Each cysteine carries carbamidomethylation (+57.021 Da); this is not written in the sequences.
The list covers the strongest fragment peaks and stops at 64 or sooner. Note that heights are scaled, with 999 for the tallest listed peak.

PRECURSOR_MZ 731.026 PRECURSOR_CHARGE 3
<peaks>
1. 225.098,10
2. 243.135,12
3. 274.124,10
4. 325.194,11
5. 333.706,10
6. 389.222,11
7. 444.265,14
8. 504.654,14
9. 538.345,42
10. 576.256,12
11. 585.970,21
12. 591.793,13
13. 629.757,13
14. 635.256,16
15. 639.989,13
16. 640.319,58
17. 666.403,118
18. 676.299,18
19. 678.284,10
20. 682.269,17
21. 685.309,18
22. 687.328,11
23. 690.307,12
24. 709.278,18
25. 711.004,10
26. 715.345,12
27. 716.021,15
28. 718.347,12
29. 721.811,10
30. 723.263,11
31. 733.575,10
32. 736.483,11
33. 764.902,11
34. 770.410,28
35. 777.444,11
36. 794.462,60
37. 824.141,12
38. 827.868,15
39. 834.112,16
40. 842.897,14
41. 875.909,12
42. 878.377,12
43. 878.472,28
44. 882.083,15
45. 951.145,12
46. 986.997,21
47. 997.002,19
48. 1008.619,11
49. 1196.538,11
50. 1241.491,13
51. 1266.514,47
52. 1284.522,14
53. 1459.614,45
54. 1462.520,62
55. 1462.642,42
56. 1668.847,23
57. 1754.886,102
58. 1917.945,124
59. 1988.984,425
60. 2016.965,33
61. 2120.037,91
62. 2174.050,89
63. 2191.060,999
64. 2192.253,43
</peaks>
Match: AMAYSEHETYTLQQLIHR
Confidence: 99%
Modified residues: none
Calculated mass: 2190.0528 Da
Share of listed intensity explained: 70%
Backbone bonds with an ion: 9 of 17
Observed mass: 2190.056 Da
Fragment ions:
* 274.12 = b3
* 325.19 = y5-NH3²⁺
* 333.71 = y5²⁺
* 389.22 = y6-NH3²⁺
* 538.35 = y4
* 635.26 = b6-H2O
* 639.99 = y15³⁺
* 666.40 = y5
* 690.31 = b12-H2O²⁺
* 777.44 = y6-NH3
* 794.46 = y6
* 1266.51 = b11-H2O
* 1284.52 = b11
* 1754.89 = y14
* 1917.95 = y15
* 1988.98 = y16
* 2016.97 = b17
* 2120.04 = y17
* 2191.06 = prec

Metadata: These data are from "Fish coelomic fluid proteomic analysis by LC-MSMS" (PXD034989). Recorded for this sample: organism: Oncorhynchus mykiss. Peptides were produced with trypsin as the protease. Spectra from timsTOF Pro.